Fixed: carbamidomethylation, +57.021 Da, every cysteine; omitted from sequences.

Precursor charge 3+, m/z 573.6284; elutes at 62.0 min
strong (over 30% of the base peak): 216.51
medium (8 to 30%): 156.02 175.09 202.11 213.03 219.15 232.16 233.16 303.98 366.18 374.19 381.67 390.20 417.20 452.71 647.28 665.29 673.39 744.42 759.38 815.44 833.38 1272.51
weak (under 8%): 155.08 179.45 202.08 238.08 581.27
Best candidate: HVEPDSPAAAAGLLAGDK
Confidence: fairly confident, 90%
Modified residues: none | Error: -0.1 ppm | Share of listed intensity explained: 30% | Bonds covered: 8 of 17 | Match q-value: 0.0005 | Neutral mass: 1717.863 Da
Identified fragments:
m/z 390.20: y4+
m/z 673.39: y7+
m/z 744.42: y8+
m/z 366.18: b3+
m/z 665.29: b6+
m/z 381.67: b7++
m/z 833.38: b8+
m/z 417.20: b8++
m/z 452.71: b9++
m/z 647.28: b6-H2O+

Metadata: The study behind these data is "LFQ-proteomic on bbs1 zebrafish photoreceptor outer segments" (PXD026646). The sample was taken from Danio rerio. Experimental condition: material: photoreceptor outer segments (retina); genotype: wild type sibling; time: adult, 5 months; extract: sucrose gradient enriched outer segments. Digestion protease: trypsin. The peptide ions were fragmented by HCD; the mass spectrometer was Q Exactive HF.